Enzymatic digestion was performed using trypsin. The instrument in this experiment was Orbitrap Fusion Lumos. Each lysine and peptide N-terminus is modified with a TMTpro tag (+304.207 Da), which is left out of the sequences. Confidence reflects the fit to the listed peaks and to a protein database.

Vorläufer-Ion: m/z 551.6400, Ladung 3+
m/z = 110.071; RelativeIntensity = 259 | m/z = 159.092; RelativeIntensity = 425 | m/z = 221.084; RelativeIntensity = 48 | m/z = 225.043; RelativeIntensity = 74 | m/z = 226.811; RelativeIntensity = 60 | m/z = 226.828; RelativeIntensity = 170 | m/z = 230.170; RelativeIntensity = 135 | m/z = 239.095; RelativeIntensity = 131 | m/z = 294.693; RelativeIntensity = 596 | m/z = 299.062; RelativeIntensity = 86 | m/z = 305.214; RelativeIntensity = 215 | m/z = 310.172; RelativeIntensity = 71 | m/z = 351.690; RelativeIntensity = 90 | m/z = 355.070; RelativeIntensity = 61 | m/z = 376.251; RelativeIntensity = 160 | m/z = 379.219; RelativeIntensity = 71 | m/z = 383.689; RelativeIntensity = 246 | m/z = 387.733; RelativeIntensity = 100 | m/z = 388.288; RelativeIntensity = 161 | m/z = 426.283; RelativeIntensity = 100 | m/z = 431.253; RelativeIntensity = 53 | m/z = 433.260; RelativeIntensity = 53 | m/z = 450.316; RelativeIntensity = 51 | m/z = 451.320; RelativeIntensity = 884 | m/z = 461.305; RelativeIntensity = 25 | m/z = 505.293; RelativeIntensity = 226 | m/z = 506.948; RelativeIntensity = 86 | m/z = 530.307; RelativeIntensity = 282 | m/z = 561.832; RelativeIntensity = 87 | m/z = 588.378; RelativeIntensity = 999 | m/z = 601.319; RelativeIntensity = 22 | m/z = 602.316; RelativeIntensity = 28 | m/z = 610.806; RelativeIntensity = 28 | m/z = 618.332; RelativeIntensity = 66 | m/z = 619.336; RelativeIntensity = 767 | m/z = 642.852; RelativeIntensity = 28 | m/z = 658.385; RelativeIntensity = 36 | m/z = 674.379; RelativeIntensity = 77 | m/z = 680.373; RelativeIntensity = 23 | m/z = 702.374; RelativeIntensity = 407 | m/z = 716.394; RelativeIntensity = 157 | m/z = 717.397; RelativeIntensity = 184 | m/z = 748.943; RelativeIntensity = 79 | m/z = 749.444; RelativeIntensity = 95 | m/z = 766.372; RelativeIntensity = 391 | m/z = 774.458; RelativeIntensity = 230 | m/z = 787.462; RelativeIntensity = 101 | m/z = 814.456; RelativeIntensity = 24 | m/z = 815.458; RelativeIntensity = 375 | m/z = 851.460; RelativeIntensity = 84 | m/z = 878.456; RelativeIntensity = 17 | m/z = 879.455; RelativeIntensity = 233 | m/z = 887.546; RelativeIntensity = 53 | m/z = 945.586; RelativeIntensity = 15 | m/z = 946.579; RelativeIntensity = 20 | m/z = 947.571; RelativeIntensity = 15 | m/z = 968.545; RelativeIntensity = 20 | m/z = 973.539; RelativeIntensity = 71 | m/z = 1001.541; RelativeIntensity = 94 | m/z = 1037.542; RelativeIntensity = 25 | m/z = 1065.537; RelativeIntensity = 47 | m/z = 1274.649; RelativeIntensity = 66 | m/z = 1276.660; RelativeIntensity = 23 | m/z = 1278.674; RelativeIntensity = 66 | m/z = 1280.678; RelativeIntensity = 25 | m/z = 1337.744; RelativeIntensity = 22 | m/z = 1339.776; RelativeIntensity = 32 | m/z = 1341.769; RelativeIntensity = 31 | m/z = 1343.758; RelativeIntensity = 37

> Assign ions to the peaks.
110.07 (H immonium); 159.09 (W immonium); 294.69 (y2++); 305.21 (tag ion); 376.25 (b1+); 379.22 (y3-NH3++); 387.73 (y3++); 451.32 (y1+); 505.29 (b2+); 530.31 (parent-CH4SO+++); 588.38 (y2+); 602.32 (b3-NH3+); 619.34 (b3+); 702.37 (b4-CH4SO+); 766.37 (b4+); 774.46 (y3+); 815.46 (b5-CH4SO+); 851.46 (a5+); 879.46 (b5+); 887.55 (y4+); 1001.54 (b6-CH4SO+); 1037.54 (a6+); 1065.54 (b6+)

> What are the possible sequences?
#1 AENM[Oxidation]LWHK [0.99]

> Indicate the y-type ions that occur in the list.
y1, y2, y3 and y4.

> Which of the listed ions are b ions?
b1, b2, b3, b4, b5 and b6.

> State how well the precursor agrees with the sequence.
The expected m/z is 551.6407, making the error -1.2 ppm.